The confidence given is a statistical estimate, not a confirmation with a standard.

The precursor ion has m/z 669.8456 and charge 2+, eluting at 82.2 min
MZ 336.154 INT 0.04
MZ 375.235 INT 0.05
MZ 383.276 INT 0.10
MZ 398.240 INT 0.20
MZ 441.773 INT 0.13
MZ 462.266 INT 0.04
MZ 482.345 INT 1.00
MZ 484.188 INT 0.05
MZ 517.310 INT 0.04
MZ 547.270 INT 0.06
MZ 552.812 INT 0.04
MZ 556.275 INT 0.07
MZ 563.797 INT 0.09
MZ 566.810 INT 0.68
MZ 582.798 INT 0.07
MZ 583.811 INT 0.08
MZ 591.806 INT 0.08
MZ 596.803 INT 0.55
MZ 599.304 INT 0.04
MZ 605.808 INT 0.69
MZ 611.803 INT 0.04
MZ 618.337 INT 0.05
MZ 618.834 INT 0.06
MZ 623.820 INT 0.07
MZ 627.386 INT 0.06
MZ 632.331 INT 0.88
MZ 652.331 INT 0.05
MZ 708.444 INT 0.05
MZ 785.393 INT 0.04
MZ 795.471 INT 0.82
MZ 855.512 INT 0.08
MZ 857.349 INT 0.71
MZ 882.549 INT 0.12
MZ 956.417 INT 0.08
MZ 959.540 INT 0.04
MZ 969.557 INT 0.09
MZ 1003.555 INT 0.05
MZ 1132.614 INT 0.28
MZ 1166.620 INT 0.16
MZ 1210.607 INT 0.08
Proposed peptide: RIIVPEFNYMG
Estimated confidence: 0.99
Intensity explained: 51%
Backbone bonds with an ion: 7 of 10
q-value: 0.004
Precursor neutral mass: 1337.677 Da
Termini: one end was not made by the enzyme
Order not fixed by the main ion series: R1-I3, P5-E6
Matched peaks: 383.276 is b3 | 482.345 is b4 | 484.188 is y4 | 566.810 is b9^2+ | 623.820 is b10-NH3^2+ | 632.331 is b10^2+ | 708.444 is b6 | 855.512 is b7 | 857.349 is y7 | 956.417 is y8 | 969.557 is b8 | 1132.614 is b9

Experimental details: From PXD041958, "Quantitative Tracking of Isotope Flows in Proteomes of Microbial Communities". The study develops a proteomic stable isotope probing method that identifies and quantifies 15N incorporation into thousands of proteins from microbial community samples. It was validated with acid mine drainage biofilm standards of known 15N enrichment and then used to follow 15N flow from established into regrowing biofilms over time. These runs are repeat injections of one dynamic SIP sample at the first time point. Chemoautotrophic acid mine drainage biofilms grown in laboratory bioreactors with (15NH4)2SO4 as nitrogen source; whole-cell protein extract digested and analysed by LC-MS/MS on an LTQ Orbitrap Velos with Orbitrap MS2. The sample: organism: acid mine drainage microbial community; material: biofilm; time: time point 0; setting: laboratory bioreactor, 40 °C, aerobic. For digestion, trypsin was used. Mass spectrometer: LTQ Orbitrap Velos. Fragmentation method: CID.